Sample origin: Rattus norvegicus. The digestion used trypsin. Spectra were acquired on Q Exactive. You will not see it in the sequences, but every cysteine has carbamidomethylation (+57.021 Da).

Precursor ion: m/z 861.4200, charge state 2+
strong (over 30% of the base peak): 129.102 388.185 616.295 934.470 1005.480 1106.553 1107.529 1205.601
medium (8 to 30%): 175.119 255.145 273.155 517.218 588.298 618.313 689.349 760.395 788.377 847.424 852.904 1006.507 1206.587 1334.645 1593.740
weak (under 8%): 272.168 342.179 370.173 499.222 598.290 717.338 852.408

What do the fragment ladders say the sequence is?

Charge 2+ and m/z 861.4200 put the neutral mass of the precursor at 1720.825 Da.

Series: y; read from: C-terminus; start: water plus a proton (19.018):
y1 175.119: +156.101 = R
y2 272.168: +97.049 = P
y(n) 618.313: +346.145 = an unresolved gap
y(n) 689.349: +71.036 = A
y(n) 760.395: +71.046 = A
y(n) 847.424: +87.029 = S
y(n) 934.470: +87.046 = S
y(n) 1106.553: +172.083 = perhaps A + T (order unknown)
y(n) 1334.645: +228.092 = perhaps D + L/I, or E + V, or M + P, or N + N (order unknown)
y(n) 1593.740: +259.095 = perhaps C(+57.02) + V, or M + Q (order unknown)
Interval from the last y ion to the full peptide (MH+): 128.09 = K

We read the b series from the N-terminus, starting from a proton (1.007):
b(n) 273.155: +272.148 = an unresolved gap
b(n) 388.185: +115.030 = D
b(n) 517.218: +129.033 = E
b(n) 616.295: +99.077 = V
b(n) 717.338: +101.043 = T
b(n) 788.377: +71.039 = A

From b 273.155, y 1593.740 and the neutral mass: 144.06 = perhaps G + S (order unknown)

What the steps support is K{144.06}DEVTASSAA{346.145}PR; they leave the rest open.

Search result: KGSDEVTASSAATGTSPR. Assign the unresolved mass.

144.06: GS, 144.053 by calculation
346.145: TGTS, 346.149 by calculation
Peptide mass: 1720.823 Da (calculated).

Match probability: 0.99
Peak assignments: 175.119 -> y1; 255.145 -> b3-H2O; 272.168 -> y2; 273.155 -> b3; 342.179 -> y3-NH3; 370.173 -> b4-H2O; 388.185 -> b4; 499.222 -> b5-H2O; 517.218 -> b5; 588.298 -> a6; 598.290 -> b6-H2O; 616.295 -> b6; 618.313 -> y6; 689.349 -> y7; 717.338 -> b7; 760.395 -> y8; 788.377 -> b8; 847.424 -> y9; 852.408 -> precursor-H2O²⁺; 852.904 -> precursor-NH3²⁺; 934.470 -> y10; 1005.480 -> y11; 1106.553 -> y12; 1205.601 -> y13; 1334.645 -> y14; 1593.740 -> y17